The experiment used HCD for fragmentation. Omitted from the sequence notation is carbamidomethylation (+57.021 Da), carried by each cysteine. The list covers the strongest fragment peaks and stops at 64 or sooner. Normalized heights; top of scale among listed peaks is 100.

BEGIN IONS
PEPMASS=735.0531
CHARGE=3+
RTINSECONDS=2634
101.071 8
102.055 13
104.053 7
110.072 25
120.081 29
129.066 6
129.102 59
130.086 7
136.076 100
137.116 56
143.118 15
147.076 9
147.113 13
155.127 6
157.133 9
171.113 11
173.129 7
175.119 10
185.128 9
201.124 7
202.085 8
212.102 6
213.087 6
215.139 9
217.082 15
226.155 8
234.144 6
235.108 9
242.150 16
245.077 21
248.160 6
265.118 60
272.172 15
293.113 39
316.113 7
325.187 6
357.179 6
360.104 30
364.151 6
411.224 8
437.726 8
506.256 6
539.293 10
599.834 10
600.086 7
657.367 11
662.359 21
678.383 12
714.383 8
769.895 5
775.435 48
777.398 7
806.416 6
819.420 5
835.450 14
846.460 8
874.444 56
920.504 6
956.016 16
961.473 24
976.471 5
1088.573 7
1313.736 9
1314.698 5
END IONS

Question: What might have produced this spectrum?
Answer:
1. YEAGILENPKNQAPPGLYTK (0.99)

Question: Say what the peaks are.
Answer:
immonium Q 101.071
immonium E 102.055
y(1)-H2O+ 129.102
y(1)-NH3+ 130.086
immonium Y 136.076
y(1)+ 147.113
AGI internal 242.150
y(2)+ 248.160
a(2)+ 265.118
b(2)+ 293.113
LEN internal 357.179
b(3)+ 364.151
y(3)+ 411.224
PKNQA internal 539.293
y(11)-H2O++ 599.834
y(12)++ 657.367
y(6)+ 678.383
y(13)++ 714.383
y(14)-H2O++ 769.895
y(7)+ 775.435
y(15)++ 835.450
y(17)++ 920.504
y(18)++ 956.016
y(10)+ 1088.573
y(12)+ 1313.736

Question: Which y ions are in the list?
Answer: y1, y2, y3, y6, y7, y10, y12, y13, y15, y17 and y18.

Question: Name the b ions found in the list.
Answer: b2 and b3.